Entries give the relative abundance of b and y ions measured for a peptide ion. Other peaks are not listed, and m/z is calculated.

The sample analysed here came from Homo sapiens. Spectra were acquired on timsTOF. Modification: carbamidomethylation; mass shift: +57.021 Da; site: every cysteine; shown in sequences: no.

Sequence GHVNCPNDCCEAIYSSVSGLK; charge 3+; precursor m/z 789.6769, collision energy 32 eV
1024.567 = 42 = y10
953.530 = 31 = y9
894.352 = 6 = b8
840.446 = 59 = y8
764.292 = 46 = b13(2+)
707.750 = 100 = b12(2+)
677.383 = 50 = y7
590.351 = 25 = y6
447.680 = 46 = b8(2+)
408.199 = 17 = b4
317.218 = 57 = y3

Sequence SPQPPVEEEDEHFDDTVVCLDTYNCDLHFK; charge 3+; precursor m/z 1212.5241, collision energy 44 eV
1220.018 = 65 = b21(2+)
1197.536 = 37 = y9
1108.479 = 100 = b10
976.413 = 63 = b17(2+)
819.382 = 36 = y6
818.842 = 47 = b14(2+)
544.324 = 41 = y4
313.151 = 24 = b3

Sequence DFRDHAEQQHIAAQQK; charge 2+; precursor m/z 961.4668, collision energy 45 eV
999.428 = 34 = b8
923.506 = 15 = y8
871.369 = 15 = b7
742.327 = 58 = b6
658.388 = 66 = y6
545.304 = 100 = y5

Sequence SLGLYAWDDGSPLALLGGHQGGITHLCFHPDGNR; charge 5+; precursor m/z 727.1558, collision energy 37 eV
1185.598 = 31 = y22(2+)
1078.484 = 7 = b10
1036.995 = 50 = y19(2+)
1021.463 = 28 = b9
1002.421 = 21 = y8
980.453 = 26 = y18(2+)
906.436 = 45 = b8
854.902 = 74 = y15(2+)
842.390 = 28 = y7
791.409 = 44 = b7
790.873 = 57 = y14(2+)
762.362 = 25 = y13(2+)
695.322 = 46 = y6
626.786 = 38 = y10(2+)
605.329 = 43 = b6
558.263 = 18 = y5
558.256 = 100 = y9(2+)
534.292 = 46 = b5
501.714 = 62 = y8(2+)
461.210 = 35 = y4
346.183 = 79 = y3

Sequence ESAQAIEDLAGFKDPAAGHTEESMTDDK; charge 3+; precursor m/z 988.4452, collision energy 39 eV
1338.608 = 46 = y25(2+)
1274.579 = 53 = y24(2+)
1239.060 = 74 = y23(2+)
1055.420 = 36 = y9
1003.942 = 39 = y19(2+)
744.817 = 71 = y14(2+)
600.299 = 32 = b6
487.215 = 100 = b5
416.178 = 88 = b4

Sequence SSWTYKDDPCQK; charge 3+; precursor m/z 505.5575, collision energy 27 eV
1154.515 = 26 = y9
1053.467 = 31 = y8
890.404 = 35 = y7
762.309 = 100 = y6
753.357 = 11 = b6
714.317 = 44 = y11(2+)
670.801 = 33 = y10(2+)
647.282 = 13 = y5
577.761 = 43 = y9(2+)
532.255 = 26 = y4
527.237 = 39 = y8(2+)
445.705 = 44 = y7(2+)
435.202 = 35 = y3

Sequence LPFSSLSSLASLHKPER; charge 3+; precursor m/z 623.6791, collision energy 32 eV
937.521 = 39 = y8
878.473 = 31 = y16(2+)
829.947 = 100 = y15(2+)
779.452 = 73 = y6
756.412 = 47 = y14(2+)
666.368 = 54 = y5
569.322 = 70 = y10(2+)
529.309 = 50 = y4
401.214 = 58 = y3
358.213 = 34 = b3